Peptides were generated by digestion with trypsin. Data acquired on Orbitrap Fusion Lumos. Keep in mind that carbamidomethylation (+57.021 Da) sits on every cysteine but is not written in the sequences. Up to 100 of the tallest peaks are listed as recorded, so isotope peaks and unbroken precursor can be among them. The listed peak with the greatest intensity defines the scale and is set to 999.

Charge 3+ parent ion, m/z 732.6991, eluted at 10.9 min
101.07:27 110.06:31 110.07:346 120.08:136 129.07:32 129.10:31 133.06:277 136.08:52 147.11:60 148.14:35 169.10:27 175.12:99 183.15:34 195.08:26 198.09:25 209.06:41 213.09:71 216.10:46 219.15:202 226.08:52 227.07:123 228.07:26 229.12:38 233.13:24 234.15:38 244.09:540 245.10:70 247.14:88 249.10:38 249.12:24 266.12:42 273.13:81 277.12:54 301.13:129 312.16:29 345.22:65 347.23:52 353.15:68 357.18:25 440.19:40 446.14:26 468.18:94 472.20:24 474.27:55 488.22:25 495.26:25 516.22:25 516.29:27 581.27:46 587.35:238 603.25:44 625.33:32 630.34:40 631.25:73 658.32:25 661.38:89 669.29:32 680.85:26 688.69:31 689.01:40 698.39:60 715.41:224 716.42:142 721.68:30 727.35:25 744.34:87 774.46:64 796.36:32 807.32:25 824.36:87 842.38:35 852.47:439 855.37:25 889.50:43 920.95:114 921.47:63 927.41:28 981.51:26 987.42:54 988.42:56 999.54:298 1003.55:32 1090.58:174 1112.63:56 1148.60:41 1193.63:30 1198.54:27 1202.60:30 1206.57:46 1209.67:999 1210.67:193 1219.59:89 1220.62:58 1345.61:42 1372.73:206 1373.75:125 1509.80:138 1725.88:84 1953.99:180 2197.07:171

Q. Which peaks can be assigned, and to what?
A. Imm-Q at 101.07, Imm-H at 110.07, Imm-F at 120.08, Imm-Y at 136.08, y1 at 175.12, a2 at 216.10, b2-H2O at 226.08, b2-NH3 at 227.07, b2-NH3 iso1 at 228.07, internal-ID at 229.12, b2 at 244.09, b2 iso1 at 245.10, internal-QH at 266.12, internal-HY-CO at 273.13, internal-HY at 301.13, y3 at 345.22, internal-SQH at 353.15, b3 at 357.18, internal-DSQH at 468.18, b4 at 472.20, y4 at 474.27, y5 at 587.35, y6 at 715.41, b13-H2O 2+ at 796.36, b7 at 824.36, y7 at 852.47, b8 at 987.42, b8 iso1 at 988.42, y8 at 999.54, y9 at 1112.63, y10 at 1209.67, y10 iso1 at 1210.67, y11 at 1372.73, y12 at 1509.80

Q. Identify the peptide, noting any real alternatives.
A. DQIDSQHYPIFHQLEAVR, probability 99%

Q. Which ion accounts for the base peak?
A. The peak at m/z 1209.67 is assigned to y10, which represents the last 10 residues (PIFHQLEAVR), charge 1+.

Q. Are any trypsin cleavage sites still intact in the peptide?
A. No missed cleavages.

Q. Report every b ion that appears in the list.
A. b2, b3, b4, b7 and b8.

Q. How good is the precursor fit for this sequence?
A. We calculate m/z 732.6993, so the error is -0.2 ppm.